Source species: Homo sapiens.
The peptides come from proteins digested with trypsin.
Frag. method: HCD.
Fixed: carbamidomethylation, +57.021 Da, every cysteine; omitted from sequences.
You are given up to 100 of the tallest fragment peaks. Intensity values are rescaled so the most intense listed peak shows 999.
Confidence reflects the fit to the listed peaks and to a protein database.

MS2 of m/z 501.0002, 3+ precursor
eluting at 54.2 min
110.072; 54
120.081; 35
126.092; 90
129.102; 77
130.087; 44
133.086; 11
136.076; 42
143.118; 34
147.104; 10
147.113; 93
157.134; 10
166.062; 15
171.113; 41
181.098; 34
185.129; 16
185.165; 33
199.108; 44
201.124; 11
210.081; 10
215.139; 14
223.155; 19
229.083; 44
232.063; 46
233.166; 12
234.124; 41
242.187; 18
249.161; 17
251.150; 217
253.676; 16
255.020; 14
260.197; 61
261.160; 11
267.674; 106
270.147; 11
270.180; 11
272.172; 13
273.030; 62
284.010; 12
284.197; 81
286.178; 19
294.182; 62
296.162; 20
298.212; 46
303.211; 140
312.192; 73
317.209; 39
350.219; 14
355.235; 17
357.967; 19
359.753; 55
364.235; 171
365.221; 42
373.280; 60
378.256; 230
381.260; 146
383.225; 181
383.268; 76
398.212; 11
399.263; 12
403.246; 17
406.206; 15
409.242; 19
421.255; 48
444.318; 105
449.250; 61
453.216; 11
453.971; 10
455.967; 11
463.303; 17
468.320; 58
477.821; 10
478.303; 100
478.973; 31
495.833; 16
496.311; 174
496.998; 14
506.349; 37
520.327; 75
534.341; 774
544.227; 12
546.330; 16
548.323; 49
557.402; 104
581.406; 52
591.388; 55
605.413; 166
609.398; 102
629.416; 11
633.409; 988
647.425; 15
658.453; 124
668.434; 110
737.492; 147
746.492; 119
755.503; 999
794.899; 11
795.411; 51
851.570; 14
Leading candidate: LHIK(ac)VIPTLALLK [very strong, 98%]
Formula: C73H129N17O16
Theoretical neutral mass: 1499.9803 Da
Precursor mass error: -1.0 ppm
Bond coverage: 12 of 12
Protein: Thioredoxin domain-containing protein 9 (TXNDC9, O14530)
Residues whose order the peaks leave open: none
Peak identities:
110.072,H immonium
126.092,K(ac)-17 immonium
129.102,y1-18
130.087,y1-17
143.118,K(ac) immonium
147.113,y1
157.134,int. LA-28
171.113,int. PT-28
181.098,int. PT-18
185.129,int. LA
199.108,int. PT
215.139,int. TL
223.155,a2
242.187,y2-18
251.150,b2
260.197,y2
267.674,b4^2
270.180,int. K(ac)V
284.197,int. IK(ac)
286.178,int. TLA
294.182,int. IPT-18
298.212,int. LAL
312.192,int. IPT
317.209,b5^2
364.235,b3
373.280,y3
378.256,y7^2
383.268,int. IK(ac)V
399.263,int. TLAL
421.255,int. HIK(ac)
444.318,y4
463.303,y12^3
496.311,int. PTLAL
506.349,a4
520.327,int. HIK(ac)V
534.341,b4
557.402,y5
605.413,a5
609.398,int. PTLALL
633.409,b5
658.453,y6
737.492,y7-18
746.492,b6
755.503,y7